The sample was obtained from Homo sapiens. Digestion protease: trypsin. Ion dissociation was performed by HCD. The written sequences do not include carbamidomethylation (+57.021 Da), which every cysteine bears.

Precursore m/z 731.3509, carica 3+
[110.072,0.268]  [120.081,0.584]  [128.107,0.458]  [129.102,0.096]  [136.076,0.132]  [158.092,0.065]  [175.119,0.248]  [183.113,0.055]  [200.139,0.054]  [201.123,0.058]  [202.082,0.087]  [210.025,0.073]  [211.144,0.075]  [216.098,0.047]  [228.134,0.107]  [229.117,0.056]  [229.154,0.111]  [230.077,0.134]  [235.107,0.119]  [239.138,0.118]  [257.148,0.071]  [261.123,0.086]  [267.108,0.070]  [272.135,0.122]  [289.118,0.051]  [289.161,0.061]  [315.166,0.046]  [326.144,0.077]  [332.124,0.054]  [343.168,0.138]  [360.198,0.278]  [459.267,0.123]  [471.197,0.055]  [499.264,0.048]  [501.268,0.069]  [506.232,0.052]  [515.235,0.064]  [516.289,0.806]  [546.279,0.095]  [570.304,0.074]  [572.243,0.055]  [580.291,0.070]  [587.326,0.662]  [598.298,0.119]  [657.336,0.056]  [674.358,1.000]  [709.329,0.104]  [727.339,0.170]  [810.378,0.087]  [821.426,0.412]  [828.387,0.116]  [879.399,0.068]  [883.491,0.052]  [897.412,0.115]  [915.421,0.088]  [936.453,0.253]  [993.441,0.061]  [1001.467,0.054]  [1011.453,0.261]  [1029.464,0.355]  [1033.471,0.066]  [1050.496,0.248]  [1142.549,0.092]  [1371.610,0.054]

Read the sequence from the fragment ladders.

Charge 3+ and m/z 731.3509 put the neutral mass of the precursor at 2191.031 Da.

y series (read from the C-terminus; start 19.018, water plus a proton):
y1 175.119: +156.101 = R
y2 289.161: +114.042 = N
y3 360.198: +71.037 = A
y4 459.267: +99.069 = V
y5 516.289: +57.022 = G
y6 587.326: +71.037 = A
y7 674.358: +87.032 = S
y8 821.426: +147.068 = F
y9 936.453: +115.027 = D
y10 1050.496: +114.043 = N
Whole peptide (MH+) minus the last y ion: 1141.54 = unidentified residues

The b-ion series, read from the N-terminus, with a start of 1.007 (one proton):
b2 257.148: +256.141 = a gap that may be K + Q (this step gives no order)
b ion 598.298: +341.150 = unidentified residues
b ion 727.339: +129.041 = E
b ion 828.387: +101.048 = T
b ion 915.421: +87.034 = S
b ion 1029.464: +114.043 = N
b ion 1142.549: +113.085 = L/I
b ion 1371.610: +229.061 = a gap that may be D + N (this step gives no order)

Reading, N- to C-terminus: <gap 256.141><gap 341.150>ETSNLNDFSAGVANR (unresolved stretches are given as masses). Read L as L or I.

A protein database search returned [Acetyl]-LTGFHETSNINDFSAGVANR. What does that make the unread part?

256.141 Da is [Acetyl]-LT, whose residues add up to 256.142.
341.150 Da is GFH, whose residues add up to 341.149.
The peptide's calculated mass is 2191.029 Da.

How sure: 99%
Annotated peaks: y1 (175.119), y2 (289.161), y3 (360.198), y4 (459.267), y5 (516.289), y6 (587.326), y7 (674.358), y8 (821.426), y9 (936.453), y10 (1050.496), b2 (257.148), b5 (598.298), b6 (727.339), b7 (828.387), b8 (915.421), b9 (1029.464), b9++ (515.235), b10 (1142.549), b12 (1371.610), y1-NH3 (158.092), y2-NH3 (272.135), y3-NH3 (343.168), y5-NH3 (499.264), y6-NH3 (570.304), y7-NH3 (657.336), y10-NH3 (1033.471), b2-H2O (239.138), b5-H2O (580.291), b6-H2O (709.329), b7-H2O (810.378), b8-H2O (897.412), b9-H2O (1011.453), b9-H2O++ (506.232), a1 (128.107), a2 (229.154), a9 (1001.467), int(NI-CO) (200.139), int(SN) (202.082), int(SAG) (216.098), int(NI) (228.134), int(ND) (230.077), int(FS) (235.107), int(HE) (267.108), int(SNI) (315.166), int(GFHE) (471.197), immonium H (110.072), immonium F (120.081)